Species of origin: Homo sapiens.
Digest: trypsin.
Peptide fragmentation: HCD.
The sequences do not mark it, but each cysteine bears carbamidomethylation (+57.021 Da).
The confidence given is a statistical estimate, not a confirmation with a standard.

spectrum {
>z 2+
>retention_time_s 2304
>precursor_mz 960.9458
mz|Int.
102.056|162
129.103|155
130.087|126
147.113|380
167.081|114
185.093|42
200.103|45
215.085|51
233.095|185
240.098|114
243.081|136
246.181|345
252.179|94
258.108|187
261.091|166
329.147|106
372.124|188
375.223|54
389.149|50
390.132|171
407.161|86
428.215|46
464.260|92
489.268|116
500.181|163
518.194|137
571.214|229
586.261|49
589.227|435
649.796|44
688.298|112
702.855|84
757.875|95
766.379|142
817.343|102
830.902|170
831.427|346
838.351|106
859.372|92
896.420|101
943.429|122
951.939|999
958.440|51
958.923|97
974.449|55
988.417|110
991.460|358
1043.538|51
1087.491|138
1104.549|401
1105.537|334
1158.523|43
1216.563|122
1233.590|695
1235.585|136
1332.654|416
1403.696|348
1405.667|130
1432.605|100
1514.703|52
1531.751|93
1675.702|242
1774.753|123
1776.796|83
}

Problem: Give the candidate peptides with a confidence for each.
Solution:
- EMEQAVELCGRENEVK (near certain, 99%)

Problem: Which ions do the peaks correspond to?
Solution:
y(1): 147.113
y(2): 246.181
y(3): 375.223
y(4): 489.268
y(7): 831.427
y(8): 991.460
y(9): 1104.549
y(10): 1233.590
y(11): 1332.654
y(12): 1403.696
y(13): 1531.751
y(13) 2+: 766.379
y(14) 2+: 830.902
y(15) 2+: 896.420
b(2): 261.091
b(3): 390.132
b(4): 518.194
b(5): 589.227
b(6): 688.298
b(7): 817.343
b(12): 1432.605
b(14): 1675.702
b(14) 2+: 838.351
b(15): 1774.753
y(1)-H2O: 129.103
y(1)-NH3: 130.087
y(10)-NH3: 1216.563
y(13)-NH3 2+: 757.875
b(2)-H2O: 243.081
b(3)-H2O: 372.124
b(4)-H2O: 500.181
b(5)-H2O: 571.214
a(1): 102.056
a(2): 233.095
prec-H2O 2+: 951.939
QA internal: 200.103
EQ-H2O internal: 240.098
EQ internal: 258.108
EQA internal: 329.147
MEQ internal: 389.149
EQAV internal: 428.215

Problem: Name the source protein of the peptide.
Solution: Inhibitor of nuclear factor kappa-B kinase subunit beta (IKBKB, O14920), residues 516 to 531.

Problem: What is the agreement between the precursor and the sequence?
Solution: The m/z should be 960.9431 in theory, so the error is +2.8 ppm.